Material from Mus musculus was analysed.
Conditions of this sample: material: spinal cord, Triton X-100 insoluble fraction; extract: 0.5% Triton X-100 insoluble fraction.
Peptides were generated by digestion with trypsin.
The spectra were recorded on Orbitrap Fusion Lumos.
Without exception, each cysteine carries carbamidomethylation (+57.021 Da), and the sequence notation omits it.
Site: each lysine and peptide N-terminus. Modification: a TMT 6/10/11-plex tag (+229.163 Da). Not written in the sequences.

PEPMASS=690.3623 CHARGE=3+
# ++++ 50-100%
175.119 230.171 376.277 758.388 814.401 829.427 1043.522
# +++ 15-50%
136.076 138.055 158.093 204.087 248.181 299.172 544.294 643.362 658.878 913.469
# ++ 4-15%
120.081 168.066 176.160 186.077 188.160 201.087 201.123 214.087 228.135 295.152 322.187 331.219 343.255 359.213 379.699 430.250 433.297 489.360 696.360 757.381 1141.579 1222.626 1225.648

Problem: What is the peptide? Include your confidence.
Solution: EANVDAVDIVGCTALHR
Assignment confidence: firm

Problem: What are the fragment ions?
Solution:
  175.119 y1 +R
  757.381 y6
  814.401 y7 +G
  913.469 y8 +V
  1141.579 y10 +DI
  359.213 b1 +E
  430.250 b2 +A
  544.294 b3 +N
  643.362 b4 +V
  758.388 b5 +D
  829.427 b6 +A
  1043.522 b8 +VD
  158.093 y1-NH3
  295.152 y2-NH3
  331.219 a1
  322.187 int(ALH)
  230.171 whole tag

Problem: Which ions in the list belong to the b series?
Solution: b1, b2, b3, b4, b5, b6 and b8.